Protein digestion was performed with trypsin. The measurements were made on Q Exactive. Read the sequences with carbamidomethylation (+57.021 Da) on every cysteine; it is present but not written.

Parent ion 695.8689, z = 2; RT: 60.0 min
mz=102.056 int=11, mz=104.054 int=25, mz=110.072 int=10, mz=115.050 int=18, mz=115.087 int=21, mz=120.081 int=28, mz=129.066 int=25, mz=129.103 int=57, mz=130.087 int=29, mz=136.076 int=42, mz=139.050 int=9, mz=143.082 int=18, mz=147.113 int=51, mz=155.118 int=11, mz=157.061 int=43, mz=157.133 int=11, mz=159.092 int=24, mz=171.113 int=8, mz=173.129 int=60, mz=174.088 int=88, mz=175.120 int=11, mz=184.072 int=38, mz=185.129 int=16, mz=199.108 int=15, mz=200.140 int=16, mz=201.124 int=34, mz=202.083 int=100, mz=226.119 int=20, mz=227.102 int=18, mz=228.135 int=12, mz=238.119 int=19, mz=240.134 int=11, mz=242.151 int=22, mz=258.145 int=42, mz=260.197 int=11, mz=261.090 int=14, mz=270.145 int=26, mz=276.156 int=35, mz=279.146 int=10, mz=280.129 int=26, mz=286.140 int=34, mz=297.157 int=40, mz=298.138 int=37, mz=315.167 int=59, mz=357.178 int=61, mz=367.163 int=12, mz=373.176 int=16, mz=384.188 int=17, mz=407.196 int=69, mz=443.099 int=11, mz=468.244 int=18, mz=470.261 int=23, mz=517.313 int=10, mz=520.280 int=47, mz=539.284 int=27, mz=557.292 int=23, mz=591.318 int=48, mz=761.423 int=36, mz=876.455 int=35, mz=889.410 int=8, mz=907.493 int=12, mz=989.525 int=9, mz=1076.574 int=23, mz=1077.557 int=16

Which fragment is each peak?
102.056 -> imm E, 104.054 -> imm M, 129.103 -> y1-H2O, 130.087 -> y1-NH3, 147.113 -> y1, 157.133 -> IA-CO internal, 171.113 -> GI internal, 173.129 -> SL-CO internal, 174.088 -> a2, 184.072 -> b2-H2O, 185.129 -> IA internal, 201.124 -> SL internal, 202.083 -> b2, 242.151 -> GIA internal, 258.145 -> y2-H2O, 261.090 -> ME internal, 276.156 -> y2, 286.140 -> LDG internal, 297.157 -> b3-H2O, 298.138 -> b3-NH3, 315.167 -> b3, 357.178 -> DGIA internal, 384.188 -> b4-H2O, 407.196 -> y3, 520.280 -> y4, 591.318 -> y5, 761.423 -> y7, 876.455 -> y8, 1076.574 -> y10

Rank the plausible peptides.
NSLSLDGIAIMEK
ID confidence: 99%

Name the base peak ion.
The ion b2 accounts for m/z 202.083: the first 2 residues (NS), charge 1+.

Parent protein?
Pyruvate, phosphate dikinase (FUT82_10535, A0AAE6IU69, Treponema phagedenis), residues 172 to 184; the same sequence is also encoded elsewhere (other genes: 1).

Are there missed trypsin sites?
Count: 0.

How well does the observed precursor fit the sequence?
Calculation gives m/z 695.8660, hence an error of +4.2 ppm.